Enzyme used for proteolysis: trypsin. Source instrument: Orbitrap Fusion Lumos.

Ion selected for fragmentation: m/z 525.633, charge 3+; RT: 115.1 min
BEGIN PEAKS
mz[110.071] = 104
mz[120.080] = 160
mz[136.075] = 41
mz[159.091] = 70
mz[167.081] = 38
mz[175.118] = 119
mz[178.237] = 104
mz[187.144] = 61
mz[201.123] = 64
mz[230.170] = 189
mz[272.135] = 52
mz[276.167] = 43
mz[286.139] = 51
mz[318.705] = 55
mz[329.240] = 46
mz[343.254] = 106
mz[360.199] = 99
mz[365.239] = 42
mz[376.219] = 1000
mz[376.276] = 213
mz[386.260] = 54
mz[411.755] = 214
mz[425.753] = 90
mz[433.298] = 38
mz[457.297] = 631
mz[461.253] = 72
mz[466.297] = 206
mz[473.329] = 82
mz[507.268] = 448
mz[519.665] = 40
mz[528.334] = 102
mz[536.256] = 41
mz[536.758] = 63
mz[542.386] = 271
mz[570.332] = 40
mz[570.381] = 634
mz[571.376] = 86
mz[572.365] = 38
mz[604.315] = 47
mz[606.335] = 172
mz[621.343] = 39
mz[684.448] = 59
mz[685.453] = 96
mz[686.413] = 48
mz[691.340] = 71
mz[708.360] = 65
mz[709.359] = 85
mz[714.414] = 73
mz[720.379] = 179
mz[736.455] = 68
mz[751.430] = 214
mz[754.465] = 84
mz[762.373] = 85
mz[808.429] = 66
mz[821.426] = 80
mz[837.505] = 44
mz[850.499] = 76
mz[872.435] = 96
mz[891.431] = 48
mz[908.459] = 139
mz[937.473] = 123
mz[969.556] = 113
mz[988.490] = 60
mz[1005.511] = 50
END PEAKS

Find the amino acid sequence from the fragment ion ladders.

Precursor neutral mass is 1573.877 Da (m/z 525.633, charge state 3+).

y ladder, starting at 19.018 for water plus a proton, read from the C-terminus:
y1 175.118: +156.100 = R
y3 360.199: +185.081 = maybe A + N, or G + Q; order not shown
y4 507.268: +147.069 = F
y5 606.335: +99.067 = V
y6 720.379: +114.044 = N
y7 821.426: +101.047 = T
y8 908.459: +87.033 = S
y9 1005.511: +97.052 = P
The last y ion falls 569.37 short of MH+, which corresponds to unidentified residues

Here is the b series, read from the N-terminus and starting from a proton (1.007):
b1 343.254: +342.247 = L/I with the terminal +229.16
b2 457.297: +114.043 = N
b3 570.381: +113.084 = L/I
b5 754.465: +184.084 = maybe P + S; order not shown
b7 969.556: +215.091 = maybe N + T, or Q + S; order not shown

What the steps support is [TMT6plex]-LNLPSTNVF{185.081}R; they leave the rest open. Read L as L or I.

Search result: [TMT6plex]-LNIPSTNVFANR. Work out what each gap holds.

185.081 = AN (calculated 185.080)
The whole peptide comes to 1573.878 Da, against 1573.877 measured.

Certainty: 99%
Peak annotations: 175.118 = y1 | 360.199 = y3 | 507.268 = y4 | 606.335 = y5 | 720.379 = y6 | 821.426 = y7 | 908.459 = y8 | 1005.511 = y9 | 343.254 = b1 | 457.297 = b2 | 570.381 = b3 | 754.465 = b5 | 969.556 = b7 | 272.135 = y2-NH3 | 891.431 = y8-NH3 | 988.490 = y9-NH3 | 736.455 = b5-H2O | 837.505 = b6-H2O | 542.386 = a3 | 286.139 = internal-PST | 120.080 = immonium F | 230.170 = intact tag